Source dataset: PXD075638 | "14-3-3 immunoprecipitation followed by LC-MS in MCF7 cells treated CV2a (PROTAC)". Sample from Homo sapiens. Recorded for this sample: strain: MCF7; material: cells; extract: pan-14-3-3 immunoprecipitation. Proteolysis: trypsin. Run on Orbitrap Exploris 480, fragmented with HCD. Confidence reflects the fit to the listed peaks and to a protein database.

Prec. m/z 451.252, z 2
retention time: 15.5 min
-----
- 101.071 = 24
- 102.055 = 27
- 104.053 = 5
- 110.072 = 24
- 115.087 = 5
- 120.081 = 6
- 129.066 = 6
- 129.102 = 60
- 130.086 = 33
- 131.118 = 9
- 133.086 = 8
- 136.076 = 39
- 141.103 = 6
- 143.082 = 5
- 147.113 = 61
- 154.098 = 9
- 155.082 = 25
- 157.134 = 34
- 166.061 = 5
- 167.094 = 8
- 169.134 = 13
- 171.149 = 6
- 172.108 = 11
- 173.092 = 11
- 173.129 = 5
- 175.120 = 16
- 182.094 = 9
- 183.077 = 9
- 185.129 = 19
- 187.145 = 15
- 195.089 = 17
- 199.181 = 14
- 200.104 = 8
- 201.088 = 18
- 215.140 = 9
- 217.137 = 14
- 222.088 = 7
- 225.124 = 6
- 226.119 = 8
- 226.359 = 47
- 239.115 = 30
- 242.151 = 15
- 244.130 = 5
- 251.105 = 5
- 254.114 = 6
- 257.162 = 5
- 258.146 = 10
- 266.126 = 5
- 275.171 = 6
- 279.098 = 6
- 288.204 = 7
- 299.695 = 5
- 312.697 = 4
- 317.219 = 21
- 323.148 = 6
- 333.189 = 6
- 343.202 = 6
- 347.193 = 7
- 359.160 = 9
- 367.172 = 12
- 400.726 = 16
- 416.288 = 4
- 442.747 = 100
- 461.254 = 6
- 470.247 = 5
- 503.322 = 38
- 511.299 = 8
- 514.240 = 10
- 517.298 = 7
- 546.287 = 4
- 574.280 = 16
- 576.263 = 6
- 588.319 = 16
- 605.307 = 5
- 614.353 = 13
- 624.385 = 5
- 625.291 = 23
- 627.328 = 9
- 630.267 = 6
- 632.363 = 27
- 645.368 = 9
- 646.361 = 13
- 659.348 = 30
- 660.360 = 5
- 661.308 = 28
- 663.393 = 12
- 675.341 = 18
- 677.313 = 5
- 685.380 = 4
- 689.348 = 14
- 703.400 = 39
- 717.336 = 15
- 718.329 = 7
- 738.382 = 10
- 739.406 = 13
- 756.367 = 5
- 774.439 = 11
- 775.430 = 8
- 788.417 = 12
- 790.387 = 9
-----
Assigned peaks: 101.071: Imm-Q | 110.072: Imm-H | 120.081: Imm-F | 129.102: y1-H2O | 130.086: y1-NH3 | 147.113: y1 | 239.115: b2 | 257.162: y2-H2O | 258.146: y2-NH3 | 275.171: y2 | 367.172: b3 | 400.726: y6²⁺ | 514.240: b4 | 627.328: b5 | 646.361: y5-NH3 | 663.393: y5
ID: THQFLQK - 0.90
Mods: none | Formula: C41H64N12O11 | From protein: Inositol 1,4,5-trisphosphate-gated calcium channel ITPR3 (ITPR3, Q14573) | Location: 1228-1234 | Organism: Homo sapiens | Precursor neutral mass: 900.489 Da | Specificity: one end was not made by the enzyme | Order not shown by the fragments: none